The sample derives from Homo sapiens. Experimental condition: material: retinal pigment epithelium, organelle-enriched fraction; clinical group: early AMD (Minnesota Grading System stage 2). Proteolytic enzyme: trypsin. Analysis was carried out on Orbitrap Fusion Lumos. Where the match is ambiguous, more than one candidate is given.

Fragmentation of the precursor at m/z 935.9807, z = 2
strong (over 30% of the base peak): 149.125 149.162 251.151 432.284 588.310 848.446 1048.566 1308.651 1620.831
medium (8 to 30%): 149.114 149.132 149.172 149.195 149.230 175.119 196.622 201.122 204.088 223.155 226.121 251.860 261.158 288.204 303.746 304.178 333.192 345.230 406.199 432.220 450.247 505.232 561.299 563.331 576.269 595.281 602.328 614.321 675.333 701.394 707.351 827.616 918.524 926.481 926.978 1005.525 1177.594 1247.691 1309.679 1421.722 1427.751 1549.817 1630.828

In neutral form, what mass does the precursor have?
It comes to 1869.947 Da, via (m/z − 1.00728) × 2.

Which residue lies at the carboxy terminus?
Arginine, written R.

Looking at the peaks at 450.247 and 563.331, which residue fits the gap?
Subtraction gives 113.084, which matches the residue mass of leucine or isoleucine (L/I) (113.084).

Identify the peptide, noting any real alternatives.
1. HLAQLMESIPHSPGPTR (99%)

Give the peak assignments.
175.119: y1
201.122: int SI
223.155: a2
251.151: b2
304.178: b3-H2O
450.247: b4
563.331: b5
614.321: y6
848.446: y8
926.978: prec-H2O 2+
1005.525: b9-H2O
1048.566: y10
1177.594: y11
1308.651: y12
1421.722: y13
1620.831: y15

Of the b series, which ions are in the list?
b2, b4 and b5.

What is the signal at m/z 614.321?
The peak at m/z 614.321 is assigned to y6, which represents the last 6 residues (SPGPTR), charge 1+.

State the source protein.
Glutaminyl-peptide cyclotransferase-like protein (QPCTL, Q9NXS2), residues 242 to 258.